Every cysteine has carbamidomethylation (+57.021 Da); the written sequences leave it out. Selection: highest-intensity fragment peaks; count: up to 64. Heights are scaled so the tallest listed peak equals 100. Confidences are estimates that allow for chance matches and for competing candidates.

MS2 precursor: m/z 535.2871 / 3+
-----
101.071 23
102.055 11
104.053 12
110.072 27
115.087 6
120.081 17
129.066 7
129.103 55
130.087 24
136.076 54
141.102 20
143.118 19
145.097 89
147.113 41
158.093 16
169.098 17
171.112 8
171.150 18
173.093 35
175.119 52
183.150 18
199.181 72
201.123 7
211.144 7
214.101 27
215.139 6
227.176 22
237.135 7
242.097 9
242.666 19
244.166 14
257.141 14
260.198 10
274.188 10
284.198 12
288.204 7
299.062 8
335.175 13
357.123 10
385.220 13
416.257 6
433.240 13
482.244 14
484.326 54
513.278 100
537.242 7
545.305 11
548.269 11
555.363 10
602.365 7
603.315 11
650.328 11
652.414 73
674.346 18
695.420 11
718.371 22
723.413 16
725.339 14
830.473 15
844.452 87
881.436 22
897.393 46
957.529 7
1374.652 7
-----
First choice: RVEQPLYGLDGSAAK
Chance of being right: 0.99
Elemental formula: C70H114N20O23
Theoretical neutral mass: 1602.8366 Da
Mass error: +1.8 ppm
Matched intensity: 36%
Bond coverage: 8 of 14
Protein match: Serine/threonine-protein kinase tousled-like 2 (TLK2, Q86UE8)
Species: Homo sapiens
Order taken from the database: R1-E3, P5-L6, G8-L9, G11-S12
Annotated peaks: 513.28 = b4 | 145.10 = y3(2+) | 129.10 = y1-H2O | 136.08 = immonium Y | 147.11 = y1 | 130.09 = y1-NH3 | 101.07 = immonium Q | 881.44 = y9 | 718.37 = y8 | 723.41 = b6 | 257.14 = b4(2+) | 385.22 = b3 | 433.24 = y5 | 548.27 = y6 | 102.06 = immonium E | 695.42 = a6 | 201.12 = y2-NH3

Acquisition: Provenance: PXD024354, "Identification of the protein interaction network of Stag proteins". This one is from Homo sapiens. Experimental condition: strain: HCT116 RAD21-mAID-mClover OsTIR1; material: chromatin-bound protein immunoprecipitate. The protease here was trypsin. Recorded on Q Exactive. Note that fragments of known charge are reported as if singly charged.